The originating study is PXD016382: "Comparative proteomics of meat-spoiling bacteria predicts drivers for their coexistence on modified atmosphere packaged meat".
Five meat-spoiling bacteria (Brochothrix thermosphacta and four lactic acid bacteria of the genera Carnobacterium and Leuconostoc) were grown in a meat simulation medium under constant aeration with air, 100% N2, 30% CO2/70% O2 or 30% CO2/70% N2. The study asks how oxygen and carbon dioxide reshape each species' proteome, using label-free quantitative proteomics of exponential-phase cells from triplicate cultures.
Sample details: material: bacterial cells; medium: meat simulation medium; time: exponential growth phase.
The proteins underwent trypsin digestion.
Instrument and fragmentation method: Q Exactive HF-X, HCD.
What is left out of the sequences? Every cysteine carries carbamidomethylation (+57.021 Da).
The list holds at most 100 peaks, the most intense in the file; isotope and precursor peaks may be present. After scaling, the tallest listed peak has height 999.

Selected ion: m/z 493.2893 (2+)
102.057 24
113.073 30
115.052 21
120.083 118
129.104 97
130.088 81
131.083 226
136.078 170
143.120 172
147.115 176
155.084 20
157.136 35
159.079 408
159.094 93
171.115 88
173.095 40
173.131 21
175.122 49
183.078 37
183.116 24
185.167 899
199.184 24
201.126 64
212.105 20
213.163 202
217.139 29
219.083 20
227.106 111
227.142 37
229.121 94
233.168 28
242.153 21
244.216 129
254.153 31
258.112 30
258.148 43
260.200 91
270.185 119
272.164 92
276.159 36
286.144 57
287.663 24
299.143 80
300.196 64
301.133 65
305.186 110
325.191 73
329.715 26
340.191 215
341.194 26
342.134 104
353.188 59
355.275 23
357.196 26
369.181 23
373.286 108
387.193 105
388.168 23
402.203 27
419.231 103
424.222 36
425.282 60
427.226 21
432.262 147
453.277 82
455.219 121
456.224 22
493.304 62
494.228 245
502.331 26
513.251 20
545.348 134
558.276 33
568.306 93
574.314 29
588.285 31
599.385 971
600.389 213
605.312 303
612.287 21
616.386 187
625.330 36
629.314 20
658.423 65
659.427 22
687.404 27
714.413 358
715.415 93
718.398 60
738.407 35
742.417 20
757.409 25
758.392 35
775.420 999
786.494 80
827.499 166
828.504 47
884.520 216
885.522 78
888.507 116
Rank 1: TGLDPELIK 99%
Mods: none; Formula: C44H76N10O15; Precursor mass error: +15.1 ppm; Bond coverage: 8 of 8
Ion assignments:
y5	599.385
b2	159.079
y6	714.413
a2	131.083
y8	884.520
int. PEL	340.191
y5 isotope	600.389
y1	147.115
y7	827.499
int. LDPE	455.219
y3	373.286
b4	387.193
int. DPE	342.134
y1-H2O	129.104
y6 isotope	715.415
b3	272.164
y2	260.200
int. PELI	453.277
y1-NH3	130.088
y8 isotope	885.522
y5++	300.196
int. GLD	286.144
y7 isotope	828.504
b3-H2O	254.153
int. PEL isotope	341.194
y4	502.331
Imm-E	102.057
b4-H2O	369.181
y3-H2O	355.275
int. LDPE isotope	456.224